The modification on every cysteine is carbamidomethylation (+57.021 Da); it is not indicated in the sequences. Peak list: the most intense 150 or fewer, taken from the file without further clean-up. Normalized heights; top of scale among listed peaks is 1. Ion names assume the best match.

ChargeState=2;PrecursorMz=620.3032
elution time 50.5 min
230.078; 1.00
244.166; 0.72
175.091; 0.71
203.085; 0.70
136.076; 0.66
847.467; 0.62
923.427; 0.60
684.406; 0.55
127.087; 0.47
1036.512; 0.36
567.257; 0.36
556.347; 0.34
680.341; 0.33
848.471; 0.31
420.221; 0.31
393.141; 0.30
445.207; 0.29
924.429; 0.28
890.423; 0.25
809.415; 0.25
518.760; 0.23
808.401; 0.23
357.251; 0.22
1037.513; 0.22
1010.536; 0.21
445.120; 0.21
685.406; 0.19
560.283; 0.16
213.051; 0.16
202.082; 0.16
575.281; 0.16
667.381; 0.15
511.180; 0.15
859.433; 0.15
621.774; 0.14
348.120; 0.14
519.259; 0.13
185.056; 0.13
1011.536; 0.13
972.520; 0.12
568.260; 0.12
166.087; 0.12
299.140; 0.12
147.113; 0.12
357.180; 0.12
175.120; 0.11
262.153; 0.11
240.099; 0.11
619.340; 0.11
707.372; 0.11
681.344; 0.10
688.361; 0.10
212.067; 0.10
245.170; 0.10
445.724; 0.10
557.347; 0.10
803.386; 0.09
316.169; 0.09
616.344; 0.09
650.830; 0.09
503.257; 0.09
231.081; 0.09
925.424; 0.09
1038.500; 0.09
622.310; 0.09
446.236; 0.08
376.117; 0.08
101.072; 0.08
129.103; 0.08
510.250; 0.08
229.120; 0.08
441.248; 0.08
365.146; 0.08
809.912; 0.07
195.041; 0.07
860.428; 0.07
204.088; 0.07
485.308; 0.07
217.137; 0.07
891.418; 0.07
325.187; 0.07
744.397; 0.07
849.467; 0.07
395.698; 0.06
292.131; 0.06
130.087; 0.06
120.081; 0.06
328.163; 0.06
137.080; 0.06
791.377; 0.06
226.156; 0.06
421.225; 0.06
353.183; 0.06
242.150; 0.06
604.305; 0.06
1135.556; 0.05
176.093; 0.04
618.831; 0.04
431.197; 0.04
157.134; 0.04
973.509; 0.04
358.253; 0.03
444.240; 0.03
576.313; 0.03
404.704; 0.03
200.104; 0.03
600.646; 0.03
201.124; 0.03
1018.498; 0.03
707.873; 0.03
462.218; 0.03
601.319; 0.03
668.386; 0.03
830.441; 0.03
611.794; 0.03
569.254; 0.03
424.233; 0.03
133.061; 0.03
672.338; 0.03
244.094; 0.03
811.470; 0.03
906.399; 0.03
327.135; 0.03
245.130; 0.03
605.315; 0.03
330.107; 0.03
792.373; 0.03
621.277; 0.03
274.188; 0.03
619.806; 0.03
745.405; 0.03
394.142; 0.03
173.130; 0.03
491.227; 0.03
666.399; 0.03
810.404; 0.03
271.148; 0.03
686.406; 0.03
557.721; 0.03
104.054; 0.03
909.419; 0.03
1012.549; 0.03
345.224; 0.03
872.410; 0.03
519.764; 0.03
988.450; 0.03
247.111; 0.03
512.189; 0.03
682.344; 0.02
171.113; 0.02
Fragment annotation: 101.072 is imm Q; 129.103 is y1-H2O; 130.087 is y1-NH3; 136.076 is imm Y; 137.080 is imm Y isotope; 147.113 is y1; 202.082 is a2; 212.067 is b2-H2O; 213.051 is b2-NH3; 226.156 is y2-H2O; 230.078 is b2; 231.081 is b2 isotope; 244.166 is y2; 245.170 is y2 isotope; 328.163 is internal-QAQ; 357.251 is y3; 358.253 is y3 isotope; 365.146 is a3; 376.117 is b3-NH3; 393.141 is b3; 394.142 is b3 isotope; 441.248 is internal-QAQL; 485.308 is y4; 491.227 is internal-YQAQ; 556.347 is y5; 557.347 is y5 isotope; 611.794 is precursor-NH3^2; 667.381 is y6-NH3; 668.386 is y6-NH3 isotope; 684.406 is y6; 685.406 is y6 isotope; 686.406 is y6 2nd isotope; 830.441 is y7-NH3; 847.467 is y7; 848.471 is y7 isotope; 1010.536 is y8; 1011.536 is y8 isotope; 1012.549 is y8 2nd isotope
Proposed peptides:
#1 DNYYQAQLPK - almost certain, 99%
Modified residues: none; Calculated monoisotopic mass: 1238.5932 Da; Share of listed intensity explained: 38%; Bond coverage: 8 of 9; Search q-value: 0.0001; Protein: Protocadherin-8 (Pcdh8, D3ZE55); Neutral mass: 1238.592 Da; Order taken from the database: D1-N2
Likely interfering peptide: AMLDQLM[Oxidation]GTSR, 2+, precursor 619.80. Ions: 175.120 is y1; 203.085 is b2; 262.153 is y2; 316.169 is b3; 420.221 is y4; 431.197 is b4; 567.257 is y5; 672.338 is b6; 680.341 is y6; 808.401 is y7; 923.427 is y8; 1036.512 is y9

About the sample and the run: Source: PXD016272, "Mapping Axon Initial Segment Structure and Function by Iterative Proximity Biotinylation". In terms of species, the sample is from Rattus norvegicus. Protease for the digest: trypsin. Fragmentation technique: HCD.